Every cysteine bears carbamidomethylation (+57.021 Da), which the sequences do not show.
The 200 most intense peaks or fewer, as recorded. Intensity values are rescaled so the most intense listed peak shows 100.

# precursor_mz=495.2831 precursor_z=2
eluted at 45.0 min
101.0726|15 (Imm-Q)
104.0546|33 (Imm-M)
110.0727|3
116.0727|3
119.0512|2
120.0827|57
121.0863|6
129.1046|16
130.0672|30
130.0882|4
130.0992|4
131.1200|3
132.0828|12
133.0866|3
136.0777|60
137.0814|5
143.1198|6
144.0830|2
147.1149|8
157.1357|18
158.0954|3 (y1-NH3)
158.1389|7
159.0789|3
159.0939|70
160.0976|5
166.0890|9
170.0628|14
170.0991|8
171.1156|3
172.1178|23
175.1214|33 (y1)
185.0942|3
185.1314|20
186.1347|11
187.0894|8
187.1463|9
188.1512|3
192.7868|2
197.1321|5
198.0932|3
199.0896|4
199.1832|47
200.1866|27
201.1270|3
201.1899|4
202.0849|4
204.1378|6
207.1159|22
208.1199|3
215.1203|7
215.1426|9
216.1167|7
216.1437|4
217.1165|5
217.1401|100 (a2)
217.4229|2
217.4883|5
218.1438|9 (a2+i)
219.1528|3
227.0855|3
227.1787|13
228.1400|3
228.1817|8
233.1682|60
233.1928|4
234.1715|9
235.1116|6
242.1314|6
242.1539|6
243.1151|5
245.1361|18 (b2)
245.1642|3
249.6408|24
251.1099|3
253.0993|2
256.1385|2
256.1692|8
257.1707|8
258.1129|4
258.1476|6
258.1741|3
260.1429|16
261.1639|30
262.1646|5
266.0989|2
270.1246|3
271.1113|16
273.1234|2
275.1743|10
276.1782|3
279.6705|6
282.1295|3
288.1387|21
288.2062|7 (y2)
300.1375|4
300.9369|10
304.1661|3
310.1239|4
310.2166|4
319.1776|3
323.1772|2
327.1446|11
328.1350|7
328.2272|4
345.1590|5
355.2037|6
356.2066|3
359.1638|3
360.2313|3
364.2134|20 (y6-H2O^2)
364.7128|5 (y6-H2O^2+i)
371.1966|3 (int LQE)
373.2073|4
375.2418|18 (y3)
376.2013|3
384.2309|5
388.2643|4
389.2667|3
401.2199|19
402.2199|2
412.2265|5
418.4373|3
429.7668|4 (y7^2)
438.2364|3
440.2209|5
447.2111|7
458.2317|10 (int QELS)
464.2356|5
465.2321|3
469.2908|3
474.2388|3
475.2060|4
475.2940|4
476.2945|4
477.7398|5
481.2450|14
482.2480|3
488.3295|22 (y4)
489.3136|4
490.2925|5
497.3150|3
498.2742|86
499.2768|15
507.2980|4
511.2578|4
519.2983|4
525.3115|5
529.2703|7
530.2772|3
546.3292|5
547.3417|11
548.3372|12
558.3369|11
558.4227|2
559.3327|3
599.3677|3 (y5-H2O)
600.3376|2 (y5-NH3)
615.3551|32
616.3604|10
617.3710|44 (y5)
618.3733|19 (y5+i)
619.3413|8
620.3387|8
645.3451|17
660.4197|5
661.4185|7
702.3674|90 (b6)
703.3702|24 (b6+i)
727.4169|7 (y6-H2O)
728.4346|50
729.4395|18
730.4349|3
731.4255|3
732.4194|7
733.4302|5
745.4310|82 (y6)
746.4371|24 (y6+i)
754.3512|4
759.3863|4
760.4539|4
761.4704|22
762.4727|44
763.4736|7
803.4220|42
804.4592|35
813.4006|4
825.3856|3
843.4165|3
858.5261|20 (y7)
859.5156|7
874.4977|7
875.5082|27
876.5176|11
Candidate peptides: {"MLQELSIR": "strong"}
PTMs: none
Formula: C42H76N12O13S
Calculated monoisotopic mass: 988.5376 Da
Precursor error: +14.2 ppm
Intensity explained: 27%
Bond coverage: 7 of 7
Protein's organism: Brochothrix thermosphacta
Measured neutral mass: 988.552 Da
Order taken from the database: none
Likely interfering peptide: WTGFPPER [z=2] - 288.1387 = b2 | 304.1661 = y2 | 345.1590 = b3 | 401.2199 = y3 | 498.2742 = y4 | 645.3451 = y5 | 803.4220 = y7

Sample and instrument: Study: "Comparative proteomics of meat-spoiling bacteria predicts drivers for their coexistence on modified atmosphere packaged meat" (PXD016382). Experimental condition: material: bacterial cells; medium: meat simulation medium; time: exponential growth phase. Peptides were generated by digestion with trypsin. Acquisition: HCD on Q Exactive HF-X.